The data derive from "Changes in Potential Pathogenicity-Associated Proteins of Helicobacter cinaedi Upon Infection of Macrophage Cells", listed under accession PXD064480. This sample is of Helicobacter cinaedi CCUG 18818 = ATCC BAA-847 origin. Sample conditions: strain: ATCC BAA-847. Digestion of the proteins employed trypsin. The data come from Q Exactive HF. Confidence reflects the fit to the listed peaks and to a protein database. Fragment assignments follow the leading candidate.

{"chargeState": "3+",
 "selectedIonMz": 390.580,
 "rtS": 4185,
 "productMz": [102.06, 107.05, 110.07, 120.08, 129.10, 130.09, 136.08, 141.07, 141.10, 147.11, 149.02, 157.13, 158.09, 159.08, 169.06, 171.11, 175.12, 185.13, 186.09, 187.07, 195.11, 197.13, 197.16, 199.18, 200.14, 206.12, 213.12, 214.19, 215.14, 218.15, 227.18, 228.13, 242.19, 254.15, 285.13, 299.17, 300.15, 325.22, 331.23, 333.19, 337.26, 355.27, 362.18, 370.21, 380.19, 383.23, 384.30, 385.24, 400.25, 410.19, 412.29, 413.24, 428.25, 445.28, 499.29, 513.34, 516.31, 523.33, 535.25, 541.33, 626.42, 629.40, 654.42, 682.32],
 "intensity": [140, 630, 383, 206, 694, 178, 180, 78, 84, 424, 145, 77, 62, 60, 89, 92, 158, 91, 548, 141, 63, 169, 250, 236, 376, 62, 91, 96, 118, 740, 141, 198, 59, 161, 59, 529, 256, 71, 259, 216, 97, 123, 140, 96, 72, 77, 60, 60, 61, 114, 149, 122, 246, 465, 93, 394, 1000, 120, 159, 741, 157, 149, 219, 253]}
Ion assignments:
- y1 +K, 147.11
- y2 +A, 218.15
- y3 +I, 331.23
- y4 +N, 445.28
- y5 +A, 516.31
- y6 +I, 629.40
- b2 +KI, 242.19
- b3 +L, 355.27
- b4 +G, 412.29
- b5 +E, 541.33
- b6 +I, 654.42
- y1-18, 129.10
- y1-17, 130.09
- y2-18, 200.14
- y4-17, 428.25
- y5-17, 499.29
- b3-18, 337.26
- b5-18, 523.33
- a2, 214.19
- a4, 384.30
- a5, 513.34
- a6, 626.42
- IAN internal, 299.17
- ANIA internal, 370.21
- ILGE internal, 413.24
- imm E, 102.06
Interpretation: KILGEIANIAK, confident, 99%
PTMs: none | Intensity explained: 56% | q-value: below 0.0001 | Protein: Chaperone protein HtpG (htpG, A0AAI8MM16) | Organism: Helicobacter cinaedi | Measured neutral mass: 1168.718 Da | Stretches of unproven order: K1-I2